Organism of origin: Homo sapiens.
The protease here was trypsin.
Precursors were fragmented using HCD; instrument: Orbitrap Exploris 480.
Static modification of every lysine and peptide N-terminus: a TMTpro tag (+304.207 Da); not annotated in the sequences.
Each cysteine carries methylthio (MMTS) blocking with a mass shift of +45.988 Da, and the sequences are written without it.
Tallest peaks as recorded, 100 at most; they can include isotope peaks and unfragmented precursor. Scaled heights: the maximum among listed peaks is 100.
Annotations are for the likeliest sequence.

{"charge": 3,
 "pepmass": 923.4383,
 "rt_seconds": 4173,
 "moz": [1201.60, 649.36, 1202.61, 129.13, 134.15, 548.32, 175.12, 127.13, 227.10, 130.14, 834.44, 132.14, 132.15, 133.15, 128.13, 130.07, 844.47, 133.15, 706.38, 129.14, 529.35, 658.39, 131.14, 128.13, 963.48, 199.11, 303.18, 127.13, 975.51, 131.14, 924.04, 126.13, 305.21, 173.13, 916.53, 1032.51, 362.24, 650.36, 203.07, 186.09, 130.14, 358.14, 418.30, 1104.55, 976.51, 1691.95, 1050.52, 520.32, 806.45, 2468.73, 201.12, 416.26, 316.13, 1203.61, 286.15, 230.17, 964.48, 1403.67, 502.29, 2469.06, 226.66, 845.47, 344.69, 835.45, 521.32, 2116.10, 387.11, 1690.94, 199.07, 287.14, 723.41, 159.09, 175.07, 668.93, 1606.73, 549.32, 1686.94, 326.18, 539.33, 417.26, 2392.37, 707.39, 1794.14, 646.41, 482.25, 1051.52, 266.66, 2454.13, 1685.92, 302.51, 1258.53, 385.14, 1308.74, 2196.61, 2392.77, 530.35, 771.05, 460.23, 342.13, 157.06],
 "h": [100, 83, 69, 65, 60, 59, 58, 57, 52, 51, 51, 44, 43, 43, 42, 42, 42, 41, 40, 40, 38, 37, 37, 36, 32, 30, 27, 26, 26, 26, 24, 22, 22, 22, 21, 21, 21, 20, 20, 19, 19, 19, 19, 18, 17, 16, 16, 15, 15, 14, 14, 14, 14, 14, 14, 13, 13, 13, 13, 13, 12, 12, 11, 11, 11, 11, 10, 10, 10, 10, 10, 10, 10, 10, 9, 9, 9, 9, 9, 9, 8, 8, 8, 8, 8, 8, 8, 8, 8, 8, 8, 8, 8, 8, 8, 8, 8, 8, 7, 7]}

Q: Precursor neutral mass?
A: 2767.293 Da, the result of (m/z minus 1.00728) times 3.

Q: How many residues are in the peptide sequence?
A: Peptide length = 21 residues.

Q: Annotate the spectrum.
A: y1 = 175.12; y2 = 303.18; y3 = 416.26; y4 = 529.35; y5 = 658.39; y6 = 844.47; y7 = 975.51; y8 = 1104.55; y9 = 1201.60; y11 = 1403.67; b1 = 362.24; b2 = 548.32; b3 = 649.36; b4 = 706.38; b5 = 834.44; b6 = 963.48; b7 = 1050.52; y2-17 = 286.15; b7-18 = 1032.51; a2 = 520.32; a5 = 806.45; int(SL-28) = 173.13; int(SD-28) = 175.07; int(GQ) = 186.09; int(PE-28) = 199.11; int(SL) = 201.12; int(SD) = 203.07; int(PE) = 227.10; int(TGQ) = 287.14; int(WE) = 316.13; int(DPE) = 342.13; int(PEM) = 358.14; W immonium = 159.09; tag ion = 305.21; tag reporter = 126.13; tag reporter = 127.13; tag reporter = 127.13; tag reporter = 128.13; tag reporter = 128.13; tag reporter = 129.13; tag reporter = 129.14; tag reporter = 130.14; tag reporter = 130.14; tag reporter = 131.14; tag reporter = 131.14; tag reporter = 132.14; tag reporter = 132.15; tag reporter = 133.15; tag reporter = 133.15; tag reporter = 134.15; y3 13C = 417.26; a2 13C = 521.32; y4 13C = 530.35; b2 13C = 549.32; b3 13C = 650.36; b4 13C = 707.39; b5 13C = 835.45; y6 13C = 845.47; b6 13C = 964.48; y7 13C = 976.51; b7 13C = 1051.52; y9 13C = 1202.61; y9 13C2 = 1203.61

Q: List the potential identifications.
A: GWTGQESLSDSDPEMWELLQR - near certain

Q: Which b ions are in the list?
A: b1, b2, b3, b4, b5, b6 and b7.

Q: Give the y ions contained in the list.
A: y1, y2, y3, y4, y5, y6, y7, y8, y9 and y11.